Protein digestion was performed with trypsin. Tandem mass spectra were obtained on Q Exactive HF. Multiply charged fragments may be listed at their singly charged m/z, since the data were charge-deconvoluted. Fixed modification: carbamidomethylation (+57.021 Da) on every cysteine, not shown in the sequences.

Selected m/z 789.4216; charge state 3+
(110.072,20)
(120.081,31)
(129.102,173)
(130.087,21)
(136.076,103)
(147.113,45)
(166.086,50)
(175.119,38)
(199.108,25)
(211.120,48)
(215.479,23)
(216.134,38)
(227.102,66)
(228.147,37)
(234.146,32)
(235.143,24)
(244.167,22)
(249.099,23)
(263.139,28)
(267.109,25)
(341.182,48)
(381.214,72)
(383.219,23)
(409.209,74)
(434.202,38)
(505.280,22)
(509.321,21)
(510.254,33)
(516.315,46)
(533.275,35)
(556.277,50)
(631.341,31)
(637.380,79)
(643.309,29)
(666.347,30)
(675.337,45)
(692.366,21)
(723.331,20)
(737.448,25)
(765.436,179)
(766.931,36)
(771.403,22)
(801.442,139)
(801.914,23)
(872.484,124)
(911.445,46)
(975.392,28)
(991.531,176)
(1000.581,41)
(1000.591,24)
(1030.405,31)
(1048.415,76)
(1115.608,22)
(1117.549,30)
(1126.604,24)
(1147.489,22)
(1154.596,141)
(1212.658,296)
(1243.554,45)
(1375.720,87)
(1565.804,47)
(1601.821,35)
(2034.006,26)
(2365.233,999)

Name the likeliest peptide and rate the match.
1. ARPALQQPEYPDKAGLDEVLR | 0.99

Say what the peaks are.
136.08 Y immonium, 175.12 y1, 199.11 internal PE-CO, 211.12 b2-NH3, 227.10 internal PE, 228.15 b2, 341.18 internal PDK, 383.22 b7(2+), 509.32 b5, 516.32 y4, 631.34 y5, 637.38 b6, 765.44 b7, 801.44 y7, 872.48 y8, 991.53 b9, 1000.58 y9, 1115.61 y10, 1126.60 a10, 1154.60 b10, 1212.66 y11, 1375.72 y12, 1565.80 b14, 1601.82 y14

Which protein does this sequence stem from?
Phospho-2-dehydro-3-deoxyheptonate aldolase (LOC100821423, I1I809), residues 48 to 68.

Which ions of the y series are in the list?
y1, y4, y5, y7, y8, y9, y10, y11, y12 and y14.

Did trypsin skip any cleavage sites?
1, C-terminal to K13.